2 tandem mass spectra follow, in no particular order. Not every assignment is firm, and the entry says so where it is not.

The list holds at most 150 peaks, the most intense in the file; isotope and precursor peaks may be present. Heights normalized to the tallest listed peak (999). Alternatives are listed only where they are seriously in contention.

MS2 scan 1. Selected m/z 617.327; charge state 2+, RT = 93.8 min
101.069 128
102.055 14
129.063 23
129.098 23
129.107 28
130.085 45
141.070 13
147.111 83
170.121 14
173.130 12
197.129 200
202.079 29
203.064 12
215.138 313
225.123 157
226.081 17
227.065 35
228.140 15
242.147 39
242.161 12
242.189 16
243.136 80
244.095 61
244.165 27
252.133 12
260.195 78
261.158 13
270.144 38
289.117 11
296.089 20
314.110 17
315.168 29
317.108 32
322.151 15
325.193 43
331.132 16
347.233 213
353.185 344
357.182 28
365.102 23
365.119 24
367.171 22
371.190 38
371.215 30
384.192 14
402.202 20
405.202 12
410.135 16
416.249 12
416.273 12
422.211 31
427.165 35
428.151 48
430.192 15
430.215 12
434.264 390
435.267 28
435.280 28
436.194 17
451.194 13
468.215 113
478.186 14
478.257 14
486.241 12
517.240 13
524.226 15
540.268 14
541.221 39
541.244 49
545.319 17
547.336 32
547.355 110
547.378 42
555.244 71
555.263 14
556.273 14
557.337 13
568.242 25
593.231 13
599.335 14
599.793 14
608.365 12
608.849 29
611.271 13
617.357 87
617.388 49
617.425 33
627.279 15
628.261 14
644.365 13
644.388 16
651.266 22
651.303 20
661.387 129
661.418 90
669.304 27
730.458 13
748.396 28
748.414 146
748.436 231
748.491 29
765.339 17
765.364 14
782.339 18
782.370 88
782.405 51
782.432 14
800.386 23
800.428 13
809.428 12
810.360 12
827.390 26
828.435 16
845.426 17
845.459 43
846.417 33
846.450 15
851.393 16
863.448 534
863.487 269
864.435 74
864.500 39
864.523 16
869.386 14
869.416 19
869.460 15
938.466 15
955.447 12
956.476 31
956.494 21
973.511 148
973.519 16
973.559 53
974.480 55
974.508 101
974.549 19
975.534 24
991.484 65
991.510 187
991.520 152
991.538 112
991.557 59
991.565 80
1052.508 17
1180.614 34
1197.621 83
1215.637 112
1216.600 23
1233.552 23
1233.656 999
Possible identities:
- ELQDSNLSSLK (99%)
Elemental formula: C51H88N14O21
Explained intensity: 44%
Bonds covered: 9 of 10
Peak assignments: y8 863.448 | y4 434.264 | b3-H2O 353.185 | a2 215.138 | y3 347.233 | y9 991.510 | b2-H2O 225.123 | y9-H2O 973.511 | y7 748.414 | y6 661.387 | immonium Q 101.069 | b4-H2O 468.215 | b7-H2O 782.370 | y1 147.111 | b2 243.136 | y2 260.195 | b5-H2O 555.244 | int. QD 244.095 | b9 974.480 | y1-NH3 130.085 | int. LQ 242.147 | b3 371.190 | y8-NH3 846.417 | int. DSN 317.108 | y5 547.336 | int. SN 202.079 | int. SNL 315.168 | int. LQD 357.182 | y4 13C 435.267 | b6-H2O 669.304 | b7 800.386 | int. SNLS 402.202 | b8-H2O 869.416 | y8-H2O 845.426 | y2-H2O 242.189 | int. DSNL 430.192 | a1 102.055 | y6-NH3 644.365 | int. DS 203.064 | y4-H2O 416.249

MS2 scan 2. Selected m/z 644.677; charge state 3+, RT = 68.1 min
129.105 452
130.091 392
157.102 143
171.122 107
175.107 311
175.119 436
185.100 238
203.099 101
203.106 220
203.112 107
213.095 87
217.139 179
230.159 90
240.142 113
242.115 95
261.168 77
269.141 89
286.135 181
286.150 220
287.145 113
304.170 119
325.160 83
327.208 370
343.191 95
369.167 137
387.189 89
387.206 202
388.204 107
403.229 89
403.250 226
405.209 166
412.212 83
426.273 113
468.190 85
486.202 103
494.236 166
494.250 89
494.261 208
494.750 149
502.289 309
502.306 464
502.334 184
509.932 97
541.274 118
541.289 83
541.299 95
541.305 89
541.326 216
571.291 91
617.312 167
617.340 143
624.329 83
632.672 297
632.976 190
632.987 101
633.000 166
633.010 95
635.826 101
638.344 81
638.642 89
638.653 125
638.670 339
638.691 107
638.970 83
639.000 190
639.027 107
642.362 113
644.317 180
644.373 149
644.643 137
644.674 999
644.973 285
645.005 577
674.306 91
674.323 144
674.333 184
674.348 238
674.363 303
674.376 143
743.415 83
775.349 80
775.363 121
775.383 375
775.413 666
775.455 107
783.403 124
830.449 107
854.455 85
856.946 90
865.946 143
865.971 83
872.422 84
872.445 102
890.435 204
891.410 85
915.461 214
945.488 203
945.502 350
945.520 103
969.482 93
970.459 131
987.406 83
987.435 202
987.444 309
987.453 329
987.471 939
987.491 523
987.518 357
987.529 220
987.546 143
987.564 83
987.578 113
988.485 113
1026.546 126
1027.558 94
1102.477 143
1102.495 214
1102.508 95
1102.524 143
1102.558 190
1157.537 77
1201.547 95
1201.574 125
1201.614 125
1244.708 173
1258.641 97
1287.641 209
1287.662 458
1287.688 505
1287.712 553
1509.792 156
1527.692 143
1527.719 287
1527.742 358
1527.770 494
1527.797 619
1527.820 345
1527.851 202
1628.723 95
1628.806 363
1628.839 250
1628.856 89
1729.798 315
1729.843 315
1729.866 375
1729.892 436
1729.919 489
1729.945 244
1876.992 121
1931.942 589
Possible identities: unknown

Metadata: The origin of the sample is Mus musculus. Methanol whole-cell extracts of mouse intestinal tissue, dried and trypsin-digested, desalted; nanoLC on a 700 mm C18 ULTRON HF-ODS column with a TripleTOF 5600; label-free quantification with 2DICAL and a Mascot search. Enzyme used for proteolysis: trypsin. Mass spectrometer: TripleTOF 5600.